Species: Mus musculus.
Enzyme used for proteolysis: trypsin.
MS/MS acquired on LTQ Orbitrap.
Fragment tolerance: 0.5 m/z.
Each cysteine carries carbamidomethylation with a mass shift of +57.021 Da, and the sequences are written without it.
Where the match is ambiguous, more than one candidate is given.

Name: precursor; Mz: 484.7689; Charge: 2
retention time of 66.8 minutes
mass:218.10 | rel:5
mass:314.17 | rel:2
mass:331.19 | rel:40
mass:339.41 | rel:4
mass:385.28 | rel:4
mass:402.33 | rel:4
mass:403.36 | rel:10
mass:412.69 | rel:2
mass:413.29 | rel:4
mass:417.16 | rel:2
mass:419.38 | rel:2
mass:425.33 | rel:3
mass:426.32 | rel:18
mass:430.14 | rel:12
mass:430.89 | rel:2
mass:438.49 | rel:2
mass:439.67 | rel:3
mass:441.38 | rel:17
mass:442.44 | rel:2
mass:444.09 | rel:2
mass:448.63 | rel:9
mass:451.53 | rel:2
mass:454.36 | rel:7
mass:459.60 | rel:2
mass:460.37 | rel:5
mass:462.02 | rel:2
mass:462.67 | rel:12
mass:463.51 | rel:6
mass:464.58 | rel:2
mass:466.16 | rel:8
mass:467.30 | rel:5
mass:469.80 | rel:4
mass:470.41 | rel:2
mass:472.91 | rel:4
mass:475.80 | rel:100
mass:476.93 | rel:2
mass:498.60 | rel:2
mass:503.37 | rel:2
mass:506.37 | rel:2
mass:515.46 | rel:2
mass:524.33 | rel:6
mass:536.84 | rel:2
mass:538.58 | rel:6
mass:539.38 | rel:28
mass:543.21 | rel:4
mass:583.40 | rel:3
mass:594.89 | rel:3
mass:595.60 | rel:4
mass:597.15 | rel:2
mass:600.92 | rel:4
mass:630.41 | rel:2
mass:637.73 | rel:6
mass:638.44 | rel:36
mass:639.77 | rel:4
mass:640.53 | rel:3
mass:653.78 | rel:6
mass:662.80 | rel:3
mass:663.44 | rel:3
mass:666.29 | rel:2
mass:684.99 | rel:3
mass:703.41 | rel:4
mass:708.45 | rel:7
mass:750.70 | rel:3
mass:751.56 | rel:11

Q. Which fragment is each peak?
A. y(3) +SWK(+6) (426.32), y(4) +L (539.38), y(5) +V (638.44), y(6) +L (751.56), b(2) +CG (218.10), b(3) +L (331.19), b(4) +V (430.14), b(6) +LS (630.41), precursor-H2O 2+ (475.80)

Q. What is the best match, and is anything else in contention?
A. CGLVLSWK(+6) - secure, 98%

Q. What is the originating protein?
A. RNA-binding protein 25 (Rbm25, B2RY56), residues 110 to 117.

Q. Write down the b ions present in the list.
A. b2, b3, b4 and b6.

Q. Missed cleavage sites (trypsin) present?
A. The peptide contains none.

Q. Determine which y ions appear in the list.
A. y3, y4, y5 and y6.